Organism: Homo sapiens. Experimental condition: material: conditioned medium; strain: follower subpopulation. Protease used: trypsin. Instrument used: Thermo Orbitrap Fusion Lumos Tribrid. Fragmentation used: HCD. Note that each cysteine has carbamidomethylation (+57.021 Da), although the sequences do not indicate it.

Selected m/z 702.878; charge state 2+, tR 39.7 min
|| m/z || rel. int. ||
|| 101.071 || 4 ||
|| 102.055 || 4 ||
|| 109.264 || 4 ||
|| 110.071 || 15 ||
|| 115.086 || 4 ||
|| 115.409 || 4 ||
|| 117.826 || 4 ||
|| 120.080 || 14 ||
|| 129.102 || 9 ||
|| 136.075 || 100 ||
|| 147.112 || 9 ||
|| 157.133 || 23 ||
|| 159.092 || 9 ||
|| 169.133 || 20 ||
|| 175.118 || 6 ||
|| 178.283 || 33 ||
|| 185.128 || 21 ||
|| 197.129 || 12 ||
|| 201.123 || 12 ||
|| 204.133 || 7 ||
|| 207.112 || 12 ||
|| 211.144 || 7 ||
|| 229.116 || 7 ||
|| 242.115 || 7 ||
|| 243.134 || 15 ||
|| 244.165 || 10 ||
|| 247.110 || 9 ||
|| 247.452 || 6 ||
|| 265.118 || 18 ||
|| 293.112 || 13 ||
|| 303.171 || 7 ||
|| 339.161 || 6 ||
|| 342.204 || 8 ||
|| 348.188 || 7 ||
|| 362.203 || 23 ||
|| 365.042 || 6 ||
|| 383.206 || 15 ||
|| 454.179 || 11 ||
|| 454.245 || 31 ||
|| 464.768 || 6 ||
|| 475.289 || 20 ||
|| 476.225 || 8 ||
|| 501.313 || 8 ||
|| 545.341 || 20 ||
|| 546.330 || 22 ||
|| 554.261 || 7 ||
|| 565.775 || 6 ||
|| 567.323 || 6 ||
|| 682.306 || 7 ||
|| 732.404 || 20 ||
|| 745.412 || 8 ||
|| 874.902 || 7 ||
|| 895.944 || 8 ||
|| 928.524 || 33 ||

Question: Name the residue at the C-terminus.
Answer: K, that is, lysine.

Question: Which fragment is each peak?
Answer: 147.11 [y1 +K]; 204.13 [y2 +G]; 362.20 [y4 +GT]; 475.29 [y5 +I]; 546.33 [y6 +A]; 732.40 [y7 +W]; 928.52 [y9 +PV]; 464.77 [y9++]; 185.13 [b2 +LA]; 348.19 [b3 +Y]; 129.10 [y1-H2O]; 157.13 [a2]; 169.13 [internal PV-CO]; 197.13 [internal PV]; 265.12 [internal YE-CO]; 293.11 [internal YE]; 383.21 [internal PVW]; 454.25 [internal PVWA]; 102.06 [Imm-E]; 136.08 [Imm-Y]; 159.09 [Imm-W]

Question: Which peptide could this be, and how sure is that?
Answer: LAYEPVWAIGTGK
ID confidence: 99%

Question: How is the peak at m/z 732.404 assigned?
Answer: The peak at m/z 732.404 is assigned to y7, which represents the last 7 residues (WAIGTGK), charge 1+.

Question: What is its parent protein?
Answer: Triosephosphate isomerase (TPI1, P60174), residues 163 to 175.